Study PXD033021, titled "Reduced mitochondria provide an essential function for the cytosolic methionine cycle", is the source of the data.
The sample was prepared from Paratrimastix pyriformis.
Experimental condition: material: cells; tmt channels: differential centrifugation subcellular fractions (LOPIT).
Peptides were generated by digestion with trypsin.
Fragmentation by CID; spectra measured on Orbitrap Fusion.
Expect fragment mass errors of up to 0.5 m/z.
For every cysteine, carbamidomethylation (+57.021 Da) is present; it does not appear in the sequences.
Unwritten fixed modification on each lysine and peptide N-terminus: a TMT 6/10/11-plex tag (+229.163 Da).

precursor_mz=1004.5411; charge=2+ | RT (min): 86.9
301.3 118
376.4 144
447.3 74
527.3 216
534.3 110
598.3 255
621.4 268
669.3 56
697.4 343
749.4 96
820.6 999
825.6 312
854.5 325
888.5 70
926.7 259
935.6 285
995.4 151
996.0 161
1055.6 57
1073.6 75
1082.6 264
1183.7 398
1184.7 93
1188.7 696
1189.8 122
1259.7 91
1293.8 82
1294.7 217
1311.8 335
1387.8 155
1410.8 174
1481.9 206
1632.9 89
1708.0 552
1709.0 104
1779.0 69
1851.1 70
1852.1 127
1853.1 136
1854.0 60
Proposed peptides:
1. APEAVQTFDAQSSAK (near certain)
Chemical formula: C82[13C]8H144N20[15N]2O29; Precursor error: -0.1 ppm; Explained intensity: 92%; Bond coverage: 13 of 14; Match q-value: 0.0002; Observed mass: 2007.068 Da
Peak annotations: 820.6 [y6] | 1188.7 [b9] | 1708.0 [y14] | 1183.7 [y9] | 697.4 [b5] | 1311.8 [y10] | 854.5 [y14^2+] | 825.6 [b6] | 935.6 [y7] | 621.4 [y4] | 1082.6 [y8] | 926.7 [b7] | 598.3 [b4] | 1294.7 [y10-NH3] | 527.3 [b3] | 1481.9 [y12] | 1410.8 [y11] | 1387.8 [b11] | 995.4 [prec-H2O^2+] | 376.4 [y1] | 1189.8 [b9 iso1] | 301.3 [b1] | 534.3 [y3] | 1709.0 [y14 iso1] | 749.4 [y5] | 1184.7 [y9 iso1] | 1259.7 [b10] | 1632.9 [b14] | 1293.8 [y10-H2O] | 1073.6 [b8] | 447.3 [y2] | 1055.6 [b8-H2O] | 669.3 [a5]